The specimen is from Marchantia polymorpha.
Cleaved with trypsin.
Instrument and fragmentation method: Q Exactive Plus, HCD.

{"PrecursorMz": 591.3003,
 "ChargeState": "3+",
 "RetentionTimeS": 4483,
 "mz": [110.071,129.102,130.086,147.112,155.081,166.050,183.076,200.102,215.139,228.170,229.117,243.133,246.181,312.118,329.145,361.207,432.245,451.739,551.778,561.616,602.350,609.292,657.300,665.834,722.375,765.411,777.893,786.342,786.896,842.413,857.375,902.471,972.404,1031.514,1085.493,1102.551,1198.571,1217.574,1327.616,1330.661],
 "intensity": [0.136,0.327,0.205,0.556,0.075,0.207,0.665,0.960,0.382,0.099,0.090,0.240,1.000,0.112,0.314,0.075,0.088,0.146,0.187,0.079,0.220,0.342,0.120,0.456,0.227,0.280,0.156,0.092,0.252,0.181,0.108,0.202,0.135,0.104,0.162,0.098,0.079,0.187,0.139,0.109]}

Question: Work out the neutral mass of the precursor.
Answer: The neutral mass is 1770.879 Da, from (m/z − 1.00728) × 3.

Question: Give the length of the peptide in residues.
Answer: Residue count: 16.

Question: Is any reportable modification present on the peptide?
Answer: No reportable modification.

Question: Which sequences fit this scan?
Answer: AQEILDAEHYGLADVK
ID confidence: secure

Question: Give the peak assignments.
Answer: 147.112 -> y1 | 246.181 -> y2 | 361.207 -> y3 | 432.245 -> y4 | 602.350 -> y6 | 765.411 -> y7 | 902.471 -> y8 | 451.739 -> y8^2 | 1031.514 -> y9 | 1102.551 -> y10 | 551.778 -> y10^2 | 1217.574 -> y11 | 609.292 -> y11^2 | 1330.661 -> y12 | 665.834 -> y12^2 | 722.375 -> y13^2 | 786.896 -> y14^2 | 200.102 -> b2 | 329.145 -> b3 | 129.102 -> y1-18 | 130.086 -> y1-17 | 228.170 -> y2-18 | 777.893 -> y14-18^2 | 842.413 -> y15-17^2 | 183.076 -> b2-17 | 312.118 -> b3-17 | 215.139 -> int(EI-28) | 229.117 -> int(LD) | 243.133 -> int(EI) | 110.071 -> imm H

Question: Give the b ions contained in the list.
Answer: b2 and b3.

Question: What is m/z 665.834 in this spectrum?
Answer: The signal at m/z 665.834 corresponds to y12^2, namely the last 12 residues (LDAEHYGLADVK), charge 2+.

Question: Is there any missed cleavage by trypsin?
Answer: There are none.